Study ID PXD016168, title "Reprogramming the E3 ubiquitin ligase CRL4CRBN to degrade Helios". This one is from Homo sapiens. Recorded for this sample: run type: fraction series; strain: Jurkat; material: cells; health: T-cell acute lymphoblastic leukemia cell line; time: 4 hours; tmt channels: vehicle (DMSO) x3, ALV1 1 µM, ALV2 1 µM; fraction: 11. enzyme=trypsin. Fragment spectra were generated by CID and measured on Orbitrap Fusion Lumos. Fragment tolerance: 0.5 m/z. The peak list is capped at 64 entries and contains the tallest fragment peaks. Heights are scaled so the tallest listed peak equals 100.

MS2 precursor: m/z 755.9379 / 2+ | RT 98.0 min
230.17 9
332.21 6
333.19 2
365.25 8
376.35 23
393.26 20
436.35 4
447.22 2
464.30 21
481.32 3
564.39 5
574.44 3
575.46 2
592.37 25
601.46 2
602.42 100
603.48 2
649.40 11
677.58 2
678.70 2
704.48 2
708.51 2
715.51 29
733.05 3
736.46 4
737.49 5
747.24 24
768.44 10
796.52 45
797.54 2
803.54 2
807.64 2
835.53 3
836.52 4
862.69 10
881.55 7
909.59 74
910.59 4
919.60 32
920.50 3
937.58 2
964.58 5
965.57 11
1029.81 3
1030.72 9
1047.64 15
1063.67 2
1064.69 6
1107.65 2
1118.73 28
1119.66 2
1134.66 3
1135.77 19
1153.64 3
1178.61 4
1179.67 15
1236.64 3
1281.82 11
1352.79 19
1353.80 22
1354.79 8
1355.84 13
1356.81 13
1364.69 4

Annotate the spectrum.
[(365.25, "a1"), (376.35, "y1"), (393.26, "b1"), (436.35, "a2"), (464.30, "b2"), (564.39, "a3"), (574.44, "b3-H2O"), (592.37, "b3"), (602.42, "y3"), (603.48, "y3 iso1"), (649.40, "b4"), (715.51, "y4"), (747.24, "precursor-H2O++"), (768.44, "a5"), (796.52, "b5"), (797.54, "b5 iso1"), (862.69, "y5"), (881.55, "a6"), (909.59, "b6"), (910.59, "b6 iso1"), (919.60, "y6"), (920.50, "y6 iso1"), (1030.72, "y7-NH3"), (1047.64, "y7"), (1118.73, "y8"), (1119.66, "y8 iso1"), (1135.77, "b8")]

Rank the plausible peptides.
(tmt)-YAQGFLPEK(tmt) [very high]

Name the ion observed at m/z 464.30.
It is b2 at m/z 464.30: the first 2 residues (YA), charge 1+.

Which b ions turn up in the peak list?
b1, b2, b3, b4, b5, b6 and b8.

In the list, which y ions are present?
y1, y3, y4, y5, y6, y7 and y8.

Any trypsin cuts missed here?
None.